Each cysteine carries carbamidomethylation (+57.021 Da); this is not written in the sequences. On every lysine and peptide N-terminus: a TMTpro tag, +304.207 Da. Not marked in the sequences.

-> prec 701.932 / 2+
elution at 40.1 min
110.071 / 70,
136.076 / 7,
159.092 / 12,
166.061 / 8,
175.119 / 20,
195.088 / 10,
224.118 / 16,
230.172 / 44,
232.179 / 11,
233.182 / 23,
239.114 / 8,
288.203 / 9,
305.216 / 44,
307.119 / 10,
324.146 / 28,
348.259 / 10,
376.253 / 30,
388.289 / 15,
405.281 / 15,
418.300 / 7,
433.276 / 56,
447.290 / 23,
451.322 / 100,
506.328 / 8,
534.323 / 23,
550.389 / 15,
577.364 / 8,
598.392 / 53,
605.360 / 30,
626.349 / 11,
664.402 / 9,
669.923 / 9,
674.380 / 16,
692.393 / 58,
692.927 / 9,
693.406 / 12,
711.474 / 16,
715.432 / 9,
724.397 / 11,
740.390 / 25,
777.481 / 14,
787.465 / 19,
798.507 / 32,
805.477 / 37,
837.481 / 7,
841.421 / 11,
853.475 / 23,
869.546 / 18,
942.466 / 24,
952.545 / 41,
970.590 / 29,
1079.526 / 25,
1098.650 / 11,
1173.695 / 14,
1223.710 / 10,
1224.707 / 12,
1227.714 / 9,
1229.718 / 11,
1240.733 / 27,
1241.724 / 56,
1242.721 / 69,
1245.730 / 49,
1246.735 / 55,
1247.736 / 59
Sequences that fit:
  QTASIFK: 99%
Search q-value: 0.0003
Order taken from the database: none
Labelled peaks:
cleaved tag: 305.216
a1: 405.281
b1: 433.276
y1: 451.322
a2: 506.328
b2: 534.323
a3: 577.364
y2: 598.392
b3: 605.360
a4: 664.402
b4-H2O: 674.380
b4: 692.393
p-H2O 2+: 692.927
y3: 711.474
a5: 777.481
b5-H2O: 787.465
y4: 798.507
b5: 805.477
y5: 869.546
b6: 952.545
y6: 970.590

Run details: The material is from Homo sapiens. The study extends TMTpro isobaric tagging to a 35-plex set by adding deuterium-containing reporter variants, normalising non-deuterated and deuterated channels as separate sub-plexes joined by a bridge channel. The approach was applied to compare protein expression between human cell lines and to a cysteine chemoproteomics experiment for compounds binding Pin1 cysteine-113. The sample: material: cells. Digestion enzyme: trypsin. Fragmentation | HCD.